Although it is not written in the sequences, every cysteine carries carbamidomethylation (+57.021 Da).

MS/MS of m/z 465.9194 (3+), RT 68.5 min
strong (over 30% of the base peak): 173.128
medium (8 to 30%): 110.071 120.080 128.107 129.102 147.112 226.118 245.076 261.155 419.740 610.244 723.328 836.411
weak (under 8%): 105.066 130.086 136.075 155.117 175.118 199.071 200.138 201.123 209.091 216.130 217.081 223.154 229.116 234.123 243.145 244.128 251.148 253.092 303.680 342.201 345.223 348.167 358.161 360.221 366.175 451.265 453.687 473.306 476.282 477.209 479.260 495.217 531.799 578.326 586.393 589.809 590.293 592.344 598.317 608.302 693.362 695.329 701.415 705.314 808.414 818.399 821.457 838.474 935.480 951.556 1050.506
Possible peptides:
- SIDELHDLLVNK: 99%
Explained intensity: 70%; Bonds covered: 9 of 11; From protein: Glutamyl-tRNA(Gln) amidotransferase subunit A (gatA, Q8DSG5); Taxon: Streptococcus mutans; Residues whose order the peaks leave open: S1-I2, D3-E4
Annotated peaks: 110.071 = imm. H, 129.102 = y1-H2O, 130.086 = y1-NH3, 147.112 = y1, 173.128 = a2, 201.123 = b2, 217.081 = internal DE-CO, 223.154 = internal LH-CO, 229.116 = internal ID, 243.145 = y2-H2O, 244.128 = y2-NH3, 245.076 = internal DE, 251.148 = internal LH, 253.092 = internal HD, 261.155 = y2, 342.201 = internal DLL, 348.167 = b6++, 358.161 = internal IDE, 360.221 = y3, 366.175 = internal LHD, 419.740 = y7++, 473.306 = y4, 476.282 = y8++, 479.260 = internal LHDL, 495.217 = internal DELH, 531.799 = y9-H2O++, 586.393 = y5, 589.809 = y10-NH3++, 598.317 = y10++, 695.329 = b6, 701.415 = y6, 838.474 = y7, 951.556 = y8

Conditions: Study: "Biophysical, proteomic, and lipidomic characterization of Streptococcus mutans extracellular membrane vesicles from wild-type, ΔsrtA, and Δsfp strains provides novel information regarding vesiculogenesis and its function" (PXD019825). The sample analysed here came from Streptococcus mutans serotype C. Bligh and Dyer protein extraction, trypsin/Lys-C digestion, nanoLC on C18 with a 260 min gradient, Q Exactive HF Orbitrap, label-free, data-dependent acquisition. Experimental condition: material: cytoplasmic membrane; medium: Terleckyj defined medium; genotype: wild type. Cleavage enzyme: trypsin. Measurements were performed with Q Exactive HF as the instrument.